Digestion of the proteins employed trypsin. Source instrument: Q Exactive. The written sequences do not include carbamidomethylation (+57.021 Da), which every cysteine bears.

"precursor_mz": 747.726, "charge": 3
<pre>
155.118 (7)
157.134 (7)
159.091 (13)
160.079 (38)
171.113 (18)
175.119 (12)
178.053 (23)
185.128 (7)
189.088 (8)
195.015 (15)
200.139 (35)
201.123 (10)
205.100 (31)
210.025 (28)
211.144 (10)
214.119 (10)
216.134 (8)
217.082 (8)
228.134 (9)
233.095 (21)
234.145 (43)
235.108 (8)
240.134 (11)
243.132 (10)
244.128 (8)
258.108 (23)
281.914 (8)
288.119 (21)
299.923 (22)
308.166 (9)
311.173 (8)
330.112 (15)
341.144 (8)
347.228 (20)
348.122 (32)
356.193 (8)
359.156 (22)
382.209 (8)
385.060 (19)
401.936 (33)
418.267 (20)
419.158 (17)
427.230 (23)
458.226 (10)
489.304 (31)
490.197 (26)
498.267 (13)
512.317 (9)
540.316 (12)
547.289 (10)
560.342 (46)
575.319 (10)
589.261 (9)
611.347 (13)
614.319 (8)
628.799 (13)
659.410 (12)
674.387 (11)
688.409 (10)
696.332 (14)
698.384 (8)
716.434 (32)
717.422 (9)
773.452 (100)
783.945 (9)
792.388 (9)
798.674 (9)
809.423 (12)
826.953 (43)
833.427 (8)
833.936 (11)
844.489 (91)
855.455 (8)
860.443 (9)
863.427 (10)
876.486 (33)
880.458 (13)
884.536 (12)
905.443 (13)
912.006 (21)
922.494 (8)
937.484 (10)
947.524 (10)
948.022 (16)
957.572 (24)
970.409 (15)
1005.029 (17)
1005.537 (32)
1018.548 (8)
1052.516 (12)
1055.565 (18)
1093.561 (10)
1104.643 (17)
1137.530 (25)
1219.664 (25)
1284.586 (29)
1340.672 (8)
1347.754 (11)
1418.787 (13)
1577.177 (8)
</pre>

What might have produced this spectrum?
MTDAAVSFAKDFLAGGVAAAISK (0.99)

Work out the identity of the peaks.
| m/z | ion |
|---|---|
| 157.13 | internal-LA-CO |
| 171.11 | internal-AV |
| 185.13 | internal-LA |
| 189.09 | internal-TD-CO |
| 200.14 | internal-AK |
| 201.12 | y_4-NH3++ |
| 205.10 | a_2+ |
| 214.12 | internal-GGV |
| 216.13 | y_2-H2O+ |
| 217.08 | internal-TD |
| 228.13 | internal-GVA |
| 233.10 | b_2+ |
| 234.15 | y_2+ |
| 235.11 | internal-SF |
| 244.13 | internal-KD |
| 258.11 | internal-DAA |
| 288.12 | internal-TDA |
| 330.11 | b_3-H2O+ |
| 347.23 | y_3+ |
| 348.12 | b_3+ |
| 359.16 | internal-TDAA |
| 418.27 | y_4+ |
| 419.16 | b_4+ |
| 489.30 | y_5+ |
| 490.20 | b_5+ |
| 560.34 | y_6+ |
| 589.26 | b_6+ |
| 659.41 | y_7+ |
| 674.39 | y_14++ |
| 716.43 | y_8+ |
| 773.45 | y_9+ |
| 826.95 | y_17++ |
| 844.49 | y_10+ |
| 876.49 | y_18++ |
| 912.01 | y_19++ |
| 947.52 | y_20++ |
| 948.02 | y_20++ M+1 |
| 957.57 | y_11+ |
| 1005.03 | y_21++ |
| 1005.54 | y_21++ M+1 |
| 1055.57 | y_22++ |
| 1104.64 | y_12+ |
| 1137.53 | b_11+ |
| 1219.66 | y_13+ |
| 1284.59 | b_12+ |
| 1347.75 | y_14+ |
| 1418.79 | y_15+ |

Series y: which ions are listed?
y2, y3, y4, y5, y6, y7, y8, y9, y10, y11, y12, y13, y14, y15, y17, y18, y19, y20, y21 and y22.

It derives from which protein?
ADP/ATP translocase 2 (SLC25A5, P05141, Homo sapiens), residues 1 to 23; it is shared, with other genes numbering 1.